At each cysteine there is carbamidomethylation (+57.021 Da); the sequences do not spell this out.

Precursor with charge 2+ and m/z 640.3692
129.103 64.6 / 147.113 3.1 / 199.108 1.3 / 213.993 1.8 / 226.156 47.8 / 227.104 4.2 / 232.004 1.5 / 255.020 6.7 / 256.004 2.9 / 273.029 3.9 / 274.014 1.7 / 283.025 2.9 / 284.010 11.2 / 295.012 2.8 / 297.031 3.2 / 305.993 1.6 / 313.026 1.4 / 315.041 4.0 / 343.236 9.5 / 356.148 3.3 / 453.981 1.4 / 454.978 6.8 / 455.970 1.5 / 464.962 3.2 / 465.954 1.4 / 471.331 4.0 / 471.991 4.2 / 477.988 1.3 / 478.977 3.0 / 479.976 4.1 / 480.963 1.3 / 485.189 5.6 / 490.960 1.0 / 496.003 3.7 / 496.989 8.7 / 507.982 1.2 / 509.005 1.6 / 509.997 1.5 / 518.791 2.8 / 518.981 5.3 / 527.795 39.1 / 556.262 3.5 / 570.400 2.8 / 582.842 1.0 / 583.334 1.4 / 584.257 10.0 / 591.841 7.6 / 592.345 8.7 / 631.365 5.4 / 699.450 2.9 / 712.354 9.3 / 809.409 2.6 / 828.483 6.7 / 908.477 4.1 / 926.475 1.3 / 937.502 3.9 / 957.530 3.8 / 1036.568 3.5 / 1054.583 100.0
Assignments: 147.11 y1; 343.24 y3; 471.33 y4; 570.40 y5; 699.45 y6; 828.48 y7; 957.53 y8; 1054.58 y9; 527.80 y9^2+; 591.84 y10^2+; 226.16 b2; 809.41 b7; 937.50 b8; 129.10 y1-18; 1036.57 y9-18; 518.79 y9-18^2+; 582.84 y10-18^2+; 583.33 y10-17^2+; 631.37 precursor-18^2+; 199.11 internal PE-28; 227.10 internal PE; 356.15 internal PEE; 485.19 internal PEEE; 584.26 internal PEEEV; 712.35 internal PEEEVK; 592.35 y10^2+ iso1
Interpretation: PKPEEEVKPVK
Confidence: secure
Runners-up: n/a
Mods: none | Formula: C58H98N14O18 | Monoisotopic mass: 1278.7184 Da | Precursor error: +4.3 ppm | Bonds covered: 9 of 10 | Protein match: BRO1 domain-containing protein BROX (BROX, Q5VW32) | Taxon: Homo sapiens | Measured neutral mass: 1278.724 Da

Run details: The sample was sourced from Homo sapiens. Proteolysis was carried out with trypsin. Spectra were acquired by HCD fragmentation.